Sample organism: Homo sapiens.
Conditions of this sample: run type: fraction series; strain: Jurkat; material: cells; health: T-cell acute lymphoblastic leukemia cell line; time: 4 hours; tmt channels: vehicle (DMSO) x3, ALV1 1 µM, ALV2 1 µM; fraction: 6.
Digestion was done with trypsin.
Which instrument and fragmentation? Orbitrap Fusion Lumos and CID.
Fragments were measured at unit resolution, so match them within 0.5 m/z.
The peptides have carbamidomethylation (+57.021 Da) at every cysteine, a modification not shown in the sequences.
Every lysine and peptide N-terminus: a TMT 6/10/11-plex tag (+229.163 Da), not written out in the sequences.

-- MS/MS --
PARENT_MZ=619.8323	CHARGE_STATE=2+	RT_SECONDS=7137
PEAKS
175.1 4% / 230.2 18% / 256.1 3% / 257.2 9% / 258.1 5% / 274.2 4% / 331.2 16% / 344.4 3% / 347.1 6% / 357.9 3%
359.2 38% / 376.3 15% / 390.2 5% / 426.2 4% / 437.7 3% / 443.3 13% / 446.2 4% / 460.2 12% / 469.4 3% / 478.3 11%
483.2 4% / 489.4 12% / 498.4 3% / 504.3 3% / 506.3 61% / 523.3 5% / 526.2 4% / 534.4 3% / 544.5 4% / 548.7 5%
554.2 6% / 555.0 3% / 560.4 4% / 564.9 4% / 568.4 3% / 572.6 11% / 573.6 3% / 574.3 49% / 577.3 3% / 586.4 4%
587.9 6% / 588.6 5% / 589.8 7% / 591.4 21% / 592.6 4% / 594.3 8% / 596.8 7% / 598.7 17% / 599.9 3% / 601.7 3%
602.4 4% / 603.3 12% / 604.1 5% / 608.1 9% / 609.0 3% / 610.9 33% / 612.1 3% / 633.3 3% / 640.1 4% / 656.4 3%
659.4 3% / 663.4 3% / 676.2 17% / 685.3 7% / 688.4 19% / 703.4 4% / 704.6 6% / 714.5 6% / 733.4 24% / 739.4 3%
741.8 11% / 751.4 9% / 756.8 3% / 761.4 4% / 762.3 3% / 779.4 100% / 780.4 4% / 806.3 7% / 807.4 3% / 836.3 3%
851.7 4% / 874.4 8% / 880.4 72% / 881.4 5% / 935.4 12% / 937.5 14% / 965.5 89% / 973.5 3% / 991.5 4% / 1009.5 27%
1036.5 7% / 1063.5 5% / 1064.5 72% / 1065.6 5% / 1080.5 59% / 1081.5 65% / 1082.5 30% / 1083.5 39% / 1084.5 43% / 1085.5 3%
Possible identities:
#1 EFICWVR | 0.95
Matched intensity: 48%
Cleavages seen: 5 of 6
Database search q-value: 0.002
Source protein: E3 ubiquitin-protein ligase RNF213 (RNF213, Q63HN8)
Neutral mass: 1237.650 Da
Annotated peaks:
y1+ 175.1
y2-H2O+ 256.1
y2-NH3+ 257.2
y2+ 274.2
a1+ 331.2
b1+ 359.2
y3-NH3+ 443.3
y3+ 460.2
a2+ 478.3
b2+ 506.3
a3+ 591.4
y4-NH3+ 603.3
y4-NH3+ 13C 604.1
prec-H2O++ 610.9
y5+ 733.4
a4+ 751.4
b4-H2O+ 761.4
b4+ 779.4
b4+ 13C 780.4
y6+ 880.4
y6+ 13C 881.4
a5+ 937.5
b5+ 965.5
a6+ 1036.5
b6+ 1064.5
b6+ 13C 1065.6